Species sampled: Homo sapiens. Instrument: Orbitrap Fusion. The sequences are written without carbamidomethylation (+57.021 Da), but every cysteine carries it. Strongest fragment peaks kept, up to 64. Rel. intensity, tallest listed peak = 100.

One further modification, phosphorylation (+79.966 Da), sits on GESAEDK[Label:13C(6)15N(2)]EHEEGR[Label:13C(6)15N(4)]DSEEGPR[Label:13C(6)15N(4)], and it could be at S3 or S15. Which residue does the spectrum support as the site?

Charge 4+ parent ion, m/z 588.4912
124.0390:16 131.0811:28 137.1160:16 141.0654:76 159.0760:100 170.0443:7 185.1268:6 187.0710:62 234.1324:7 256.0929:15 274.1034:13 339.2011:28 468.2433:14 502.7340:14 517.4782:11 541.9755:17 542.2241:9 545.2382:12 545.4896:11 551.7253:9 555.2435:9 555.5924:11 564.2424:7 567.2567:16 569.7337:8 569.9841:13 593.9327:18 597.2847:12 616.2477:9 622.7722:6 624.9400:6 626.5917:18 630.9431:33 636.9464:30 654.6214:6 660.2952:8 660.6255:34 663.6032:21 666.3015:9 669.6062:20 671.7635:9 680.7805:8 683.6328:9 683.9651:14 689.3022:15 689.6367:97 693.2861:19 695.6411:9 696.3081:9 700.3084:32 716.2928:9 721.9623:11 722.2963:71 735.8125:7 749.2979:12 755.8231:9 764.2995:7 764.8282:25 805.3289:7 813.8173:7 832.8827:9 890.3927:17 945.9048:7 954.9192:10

The modification must be on S15, not on S3, to fit y15+++ at 626.5917, y16+++ at 669.6062 and y17+++ at 693.2861. Site = S15; peptide = GESAEDK[Label:13C(6)15N(2)]EHEEGR[Label:13C(6)15N(4)]DS[Phospho]EEGPR[Label:13C(6)15N(4)].

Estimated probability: 0.99
Annotated peaks: 159.0760 is a2, 185.1268 is y1, 187.0710 is b2, 256.0929 is b3-H2O, 274.1034 is b3, 339.2011 is y3, 468.2433 is y4, 502.7340 is y9-H3PO4++, 541.9755 is y18++++, 542.2241 is y18++++ iso1, 551.7253 is y9++, 567.2567 is y10-H3PO4++, 597.2847 is y5, 616.2477 is y10++, 626.5917 is y15+++, 666.3015 is y6-H3PO4, 669.6062 is y16+++, 671.7635 is y11-H2O++, 693.2861 is y17+++, 700.3084 is y12-H3PO4++, 722.2963 is y18+++, 749.2979 is y12++, 764.8282 is y13-H3PO4++, 813.8173 is y13++, 832.8827 is y14-H3PO4++, 890.3927 is y15-H3PO4++, 954.9192 is y16-H3PO4++